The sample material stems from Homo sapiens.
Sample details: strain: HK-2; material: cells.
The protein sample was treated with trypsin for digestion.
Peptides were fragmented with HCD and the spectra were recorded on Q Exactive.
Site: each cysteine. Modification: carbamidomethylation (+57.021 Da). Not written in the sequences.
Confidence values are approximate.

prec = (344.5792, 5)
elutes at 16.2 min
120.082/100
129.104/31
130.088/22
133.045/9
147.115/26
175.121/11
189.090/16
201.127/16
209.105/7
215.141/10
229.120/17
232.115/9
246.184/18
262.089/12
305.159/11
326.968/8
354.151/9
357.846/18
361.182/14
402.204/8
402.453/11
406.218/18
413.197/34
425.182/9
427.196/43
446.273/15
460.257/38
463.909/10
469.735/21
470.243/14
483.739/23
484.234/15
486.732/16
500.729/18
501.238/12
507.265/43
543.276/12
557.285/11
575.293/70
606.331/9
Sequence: ISEHAPHGHFVTCVK (confidence 99%)
PTMs: only the fixed ones; Formula: C76H115N23O21S; Error: +13.8 ppm; Matched intensity: 41%; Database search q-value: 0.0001; Protein match: Protocadherin Fat 1 (FAT1, Q14517); Position in protein: 2399-2413; Observed mass: 1717.860 Da
Annotated peaks:
120.082 imm. F
507.265 y4
129.104 y1-H2O
147.115 y1
483.739 b9^2+
130.088 y1-NH3
406.218 y3
246.184 y2
201.127 b2
463.909 y12^3+
133.045 imm. C(cam)
606.331 y5
425.182 internal SEHA